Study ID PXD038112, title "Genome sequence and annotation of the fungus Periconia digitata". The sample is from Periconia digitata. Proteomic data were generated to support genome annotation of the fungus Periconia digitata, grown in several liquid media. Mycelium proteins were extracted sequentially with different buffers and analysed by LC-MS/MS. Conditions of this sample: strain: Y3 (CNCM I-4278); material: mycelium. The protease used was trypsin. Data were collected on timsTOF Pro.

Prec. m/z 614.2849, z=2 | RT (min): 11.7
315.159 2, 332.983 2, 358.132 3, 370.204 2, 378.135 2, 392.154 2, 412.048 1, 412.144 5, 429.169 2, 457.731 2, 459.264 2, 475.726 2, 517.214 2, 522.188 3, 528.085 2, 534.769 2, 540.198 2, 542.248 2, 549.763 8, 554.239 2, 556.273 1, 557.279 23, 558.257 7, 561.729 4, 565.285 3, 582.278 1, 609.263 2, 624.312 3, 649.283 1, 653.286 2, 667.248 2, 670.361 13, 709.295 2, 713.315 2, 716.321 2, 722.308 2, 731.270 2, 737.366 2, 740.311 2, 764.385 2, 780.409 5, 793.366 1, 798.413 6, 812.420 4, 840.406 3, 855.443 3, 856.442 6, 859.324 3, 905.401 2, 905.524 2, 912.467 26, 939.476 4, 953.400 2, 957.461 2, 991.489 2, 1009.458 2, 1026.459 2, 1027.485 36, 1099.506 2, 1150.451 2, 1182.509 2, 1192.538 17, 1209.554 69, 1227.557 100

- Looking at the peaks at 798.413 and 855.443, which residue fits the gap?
  For a gap of 57.030, the match is glycine (G), with residue mass 57.021.

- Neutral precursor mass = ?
  By the relation M = (m/z − 1.00728) × 2, M is 1226.555 Da.

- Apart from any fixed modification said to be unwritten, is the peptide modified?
  Negative.

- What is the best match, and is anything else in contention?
  EADGGQISWHK (confidence 99%)

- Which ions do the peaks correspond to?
  1227.557  p
1027.485  y(9)
912.467  y(8)
557.279  y(4)
670.361  y(5)
549.763  y(10)^2
798.413  y(6)
412.144  b(5)-18
780.409  y(6)-18
855.443  y(7)
358.132  internal DGGQ
653.286  b(7)-18
740.311  b(8)-18
540.198  b(6)-18
1009.458  y(9)-18

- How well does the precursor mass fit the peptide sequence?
  Since the calculated m/z is 614.2913, the error works out to -10.4 ppm.